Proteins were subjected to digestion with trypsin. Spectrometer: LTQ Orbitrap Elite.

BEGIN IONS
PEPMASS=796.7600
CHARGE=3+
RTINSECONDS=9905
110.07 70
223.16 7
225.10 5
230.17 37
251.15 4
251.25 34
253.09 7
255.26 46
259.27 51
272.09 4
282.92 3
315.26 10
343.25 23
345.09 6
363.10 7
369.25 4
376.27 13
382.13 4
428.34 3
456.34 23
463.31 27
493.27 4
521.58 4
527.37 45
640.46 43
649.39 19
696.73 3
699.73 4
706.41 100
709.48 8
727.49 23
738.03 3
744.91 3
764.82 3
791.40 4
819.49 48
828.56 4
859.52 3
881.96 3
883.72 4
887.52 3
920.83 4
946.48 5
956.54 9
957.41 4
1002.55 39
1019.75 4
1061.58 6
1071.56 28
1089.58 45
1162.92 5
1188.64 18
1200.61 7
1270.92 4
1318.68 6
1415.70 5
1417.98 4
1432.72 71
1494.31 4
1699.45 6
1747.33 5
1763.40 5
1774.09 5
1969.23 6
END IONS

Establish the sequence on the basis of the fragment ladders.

For the precursor at m/z 796.7600 in charge state 3+, the neutral mass is 2387.258 Da.

For the y series, read from the C-terminus and start from water plus a proton (19.018):
y1 376.27: +357.25 = K(+229.16)
y2 463.31: +87.04 = S
y3 649.39: +186.08 = W
y4 706.41: +57.02 = G
y5 819.49: +113.08 = L/I
y6 956.54: +137.05 = H
y8 1200.61: +244.07 = tentatively D + E, or M(+15.99) + P, order unknown
Remainder from the last y ion to MH+: 1187.66 = a gap (residues unknown)

b series, read from the N-terminus, starting from a proton (1.007):
b1 343.25: +342.24 = L/I with the terminal +229.16
b2 456.34: +113.09 = L/I
b3 527.37: +71.03 = A
b4 640.46: +113.09 = L/I
b5 727.49: +87.03 = S
b6 887.52: +160.03 = C(+57.02)
b7 1002.55: +115.03 = D
b8 1089.58: +87.03 = S
b9 1188.64: +99.06 = V
b11 1432.72: +244.08 = tentatively D + E, or M(+15.99) + P, order unknown

Reading, N- to C-terminus: [TMT6plex]-LLALSC[Carbamidomethyl]DSV[gap 244.08]HLGWSK[TMT6plex] (unresolved stretches are given as masses). Leu and Ile weigh the same, so both are written L.

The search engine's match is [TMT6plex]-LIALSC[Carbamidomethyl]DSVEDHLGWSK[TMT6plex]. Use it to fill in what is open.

- ED: calculated 244.070, observed 244.08
Calculated mass 2387.256 Da; observed 2387.258 Da.

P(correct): 99%
Labelled peaks: 110.07 imm H | 223.16 internal HL-CO | 225.10 internal DH-CO | 230.17 cleaved tag | 251.15 internal HL | 253.09 internal DH | 315.26 a1 | 343.25 b1 | 345.09 internal SC[Carbamidomethyl]D-H2O | 363.10 internal SC[Carbamidomethyl]D | 376.27 y1 | 382.13 internal EDH | 428.34 a2 | 456.34 b2 | 463.31 y2 | 527.37 b3 | 640.46 b4 | 649.39 y3 | 706.41 y4 | 709.48 b5-H2O | 727.49 b5 | 819.49 y5 | 859.52 a6 | 887.52 b6 | 956.54 y6 | 1002.55 b7 | 1089.58 b8 | 1188.64 b9 | 1200.61 y8 | 1432.72 b11